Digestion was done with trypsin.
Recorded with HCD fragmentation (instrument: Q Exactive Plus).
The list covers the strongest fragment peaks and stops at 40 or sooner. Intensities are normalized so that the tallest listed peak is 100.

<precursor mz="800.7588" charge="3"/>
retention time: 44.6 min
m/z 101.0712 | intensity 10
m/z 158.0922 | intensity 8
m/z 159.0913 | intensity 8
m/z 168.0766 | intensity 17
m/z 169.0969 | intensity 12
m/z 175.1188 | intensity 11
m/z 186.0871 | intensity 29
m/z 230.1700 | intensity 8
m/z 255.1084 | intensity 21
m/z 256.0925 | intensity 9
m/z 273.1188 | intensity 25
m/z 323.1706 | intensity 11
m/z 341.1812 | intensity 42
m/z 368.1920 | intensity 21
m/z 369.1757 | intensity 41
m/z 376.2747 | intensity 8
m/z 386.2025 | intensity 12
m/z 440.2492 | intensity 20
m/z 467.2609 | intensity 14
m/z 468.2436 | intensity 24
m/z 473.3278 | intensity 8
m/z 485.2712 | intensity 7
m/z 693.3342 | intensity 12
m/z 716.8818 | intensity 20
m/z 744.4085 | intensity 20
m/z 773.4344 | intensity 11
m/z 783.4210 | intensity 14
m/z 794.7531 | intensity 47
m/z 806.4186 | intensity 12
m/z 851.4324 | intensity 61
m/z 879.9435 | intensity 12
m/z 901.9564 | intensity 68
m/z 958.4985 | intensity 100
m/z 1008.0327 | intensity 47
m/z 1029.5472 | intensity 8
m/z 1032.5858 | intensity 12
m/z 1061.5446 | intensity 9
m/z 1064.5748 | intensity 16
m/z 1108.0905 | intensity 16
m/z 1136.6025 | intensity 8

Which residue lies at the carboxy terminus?
That is arginine (R).

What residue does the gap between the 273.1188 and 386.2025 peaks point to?
The gap equals 113.0837 and corresponds to leucine or isoleucine (L/I), which has a residue mass of 113.0841.

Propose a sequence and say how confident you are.
QGSLVITPGDREDIILSC[+57.0215]LASR, probability 99%

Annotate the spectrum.
a1 101.0712
a2 158.0922
b2-H2O 168.0766
y1 175.1188
b2 186.0871
b3-H2O 255.1084
b3-NH3 256.0925
b3 273.1188
b4-H2O 368.1920
b4-NH3 369.1757
b4 386.2025
b5-H2O 467.2609
b5-NH3 468.2436
b5 485.2712
y6 693.3342
y12^2 716.8818
parent-H2O^3 794.7531
y7 806.4186
y15^2 851.4324
y16^2 901.9564
y17^2 958.4985
y18^2 1008.0327
y9 1032.5858
b20-NH3^2 1061.5446
y19^2 1064.5748
y20^2 1108.0905
y21^2 1136.6025